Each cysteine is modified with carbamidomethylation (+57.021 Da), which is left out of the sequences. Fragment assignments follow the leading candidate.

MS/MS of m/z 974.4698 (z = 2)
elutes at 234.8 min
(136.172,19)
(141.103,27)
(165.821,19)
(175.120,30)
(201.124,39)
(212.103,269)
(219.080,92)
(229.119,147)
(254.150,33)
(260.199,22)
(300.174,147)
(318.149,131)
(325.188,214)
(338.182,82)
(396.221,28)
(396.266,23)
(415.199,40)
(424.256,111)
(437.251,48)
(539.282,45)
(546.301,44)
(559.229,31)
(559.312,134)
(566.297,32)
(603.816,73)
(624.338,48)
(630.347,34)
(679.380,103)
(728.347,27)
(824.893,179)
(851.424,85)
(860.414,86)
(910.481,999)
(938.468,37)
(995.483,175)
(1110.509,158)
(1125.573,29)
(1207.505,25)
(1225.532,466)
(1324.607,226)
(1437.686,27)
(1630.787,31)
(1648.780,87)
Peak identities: 175.120 [y1 +R] | 338.182 [y2 +Y] | 437.251 [y3 +V] | 566.297 [y4 +E] | 679.380 [y5 +I] | 851.424 [y7 +GD] | 938.468 [y8 +S] | 995.483 [y9 +G] | 1110.509 [y10 +D] | 1225.532 [y11 +D] | 1324.607 [y12 +V] | 1437.686 [y13 +L] | 1648.780 [y15 +PN] | 824.893 [y15(2+)] | 860.414 [y16(2+) +A] | 229.119 [b2 +VE] | 624.338 [b6] | 1630.787 [y15-H2O] | 201.124 [a2] | 212.103 [internal PN] | 325.188 [internal PNL] | 424.256 [internal PNLV] | 539.282 [internal PNLVD]
Best match: VEAPNLVDDGSGDIEVYR 99%
Molecular formula: C83H130N22O32
Explained intensity: 58%
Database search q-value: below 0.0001
Source protein: HP domain-containing protein (TRIADDRAFT_54421, B3RRZ6)
Neutral mass: 1946.925 Da
Order not shown by the fragments: V1-E2, P4-N5, G12-D13

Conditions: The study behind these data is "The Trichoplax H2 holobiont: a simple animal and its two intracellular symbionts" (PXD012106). Organism of origin: Trichoplax sp. H2. The sample: material: whole animals. The digestion used trypsin. How were the spectra acquired? On Q Exactive, using HCD.